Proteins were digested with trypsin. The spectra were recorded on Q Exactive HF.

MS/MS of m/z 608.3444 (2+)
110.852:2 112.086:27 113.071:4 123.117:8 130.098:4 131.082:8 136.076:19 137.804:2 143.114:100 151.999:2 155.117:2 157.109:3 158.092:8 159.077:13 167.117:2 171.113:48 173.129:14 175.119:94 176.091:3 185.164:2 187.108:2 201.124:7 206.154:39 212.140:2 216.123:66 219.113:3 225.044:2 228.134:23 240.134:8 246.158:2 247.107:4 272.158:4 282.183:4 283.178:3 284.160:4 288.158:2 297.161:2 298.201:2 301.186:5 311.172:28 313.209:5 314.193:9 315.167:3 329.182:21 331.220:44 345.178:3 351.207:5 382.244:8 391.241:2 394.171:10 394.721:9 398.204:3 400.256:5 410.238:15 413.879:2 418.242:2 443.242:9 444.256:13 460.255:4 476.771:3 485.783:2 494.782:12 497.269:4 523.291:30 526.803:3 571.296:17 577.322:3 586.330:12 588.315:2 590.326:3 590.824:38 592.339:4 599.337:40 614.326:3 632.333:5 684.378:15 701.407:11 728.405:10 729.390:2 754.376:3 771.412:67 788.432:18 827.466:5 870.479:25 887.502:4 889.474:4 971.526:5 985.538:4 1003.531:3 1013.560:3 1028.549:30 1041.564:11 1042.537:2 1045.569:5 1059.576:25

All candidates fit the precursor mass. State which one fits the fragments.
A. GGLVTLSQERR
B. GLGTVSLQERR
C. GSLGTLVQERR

The answer is GLGTVSLQERR, option B. Matched b and y ion counts: 10 for A, 17 for B and 6 for C.

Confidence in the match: 99%
Fragment annotation:
112.086  immonium R-NH3
131.082  int(GT-CO)
157.109  y1-H2O+
158.092  y1-NH3+
159.077  int(GT)
171.113  b2+
173.129  int(TV-CO)
175.119  y1+
187.108  int(VS)
201.124  int(TV)
228.134  b3+
272.158  int(LGT)
288.158  int(TVS)
301.186  a4+
311.172  b4-H2O+
313.209  y2-H2O+
314.193  y2-NH3+
329.182  b4+
331.220  y2+
345.178  int(GTVS)
351.207  y5++
394.721  y6++
410.238  b5-H2O+
443.242  y3-NH3+
444.256  y7++
460.255  y3+
485.783  y8-H2O++
494.782  y8++
497.269  b6-H2O+
523.291  y9++
571.296  y4-NH3+
588.315  y4+
599.337  p-H2O++
684.378  y5-NH3+
701.407  y5+
771.412  y6-NH3+
788.432  y6+
870.479  y7-NH3+
887.502  y7+
971.526  y8-NH3+
1028.549  y9-NH3+
1041.564  b10+
1045.569  y9+